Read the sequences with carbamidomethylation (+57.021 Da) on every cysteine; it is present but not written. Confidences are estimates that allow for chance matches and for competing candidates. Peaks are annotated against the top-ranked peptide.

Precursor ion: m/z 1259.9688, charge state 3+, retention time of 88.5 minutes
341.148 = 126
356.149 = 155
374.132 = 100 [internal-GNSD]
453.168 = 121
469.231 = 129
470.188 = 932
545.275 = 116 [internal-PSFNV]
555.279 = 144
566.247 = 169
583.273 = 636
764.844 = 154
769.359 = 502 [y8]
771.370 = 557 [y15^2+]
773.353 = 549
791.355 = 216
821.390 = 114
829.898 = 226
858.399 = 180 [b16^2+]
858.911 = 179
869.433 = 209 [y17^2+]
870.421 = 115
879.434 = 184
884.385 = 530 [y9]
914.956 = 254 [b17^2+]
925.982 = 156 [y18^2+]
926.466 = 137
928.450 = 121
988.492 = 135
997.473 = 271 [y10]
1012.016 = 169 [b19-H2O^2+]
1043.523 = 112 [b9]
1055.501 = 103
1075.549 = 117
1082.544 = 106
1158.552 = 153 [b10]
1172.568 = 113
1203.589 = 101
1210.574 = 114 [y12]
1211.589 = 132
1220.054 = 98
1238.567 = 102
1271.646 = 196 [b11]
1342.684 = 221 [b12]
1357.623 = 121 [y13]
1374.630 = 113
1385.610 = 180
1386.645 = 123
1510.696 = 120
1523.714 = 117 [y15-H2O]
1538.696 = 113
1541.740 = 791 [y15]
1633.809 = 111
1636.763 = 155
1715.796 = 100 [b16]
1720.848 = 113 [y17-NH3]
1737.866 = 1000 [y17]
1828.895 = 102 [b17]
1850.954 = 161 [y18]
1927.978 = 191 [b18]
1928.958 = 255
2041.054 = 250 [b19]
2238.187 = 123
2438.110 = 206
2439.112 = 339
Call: AVPLYQHYADLAGNSDLVLPVPSFNVIN[Deamidated]GGEHAGNK (probable)
Mods: deamidation on N28
Theoretical neutral mass: 3776.8798 Da
Precursor error: +1.3 ppm
Intensity explained: 48%
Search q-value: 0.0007
From protein: phosphopyruvate hydratase (Esi_0349_0004, D7FYQ9)
Species: Ectocarpus siliculosus

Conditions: Organism(s): Ectocarpus siliculosus. The sample: strain: Ec32; material: histones from isolated nuclei; extract: acid-extracted histones, SDS-PAGE gel band, protease digest. Protein cleavage by trypsin. Instrument: Q Exactive HF-X, HCD.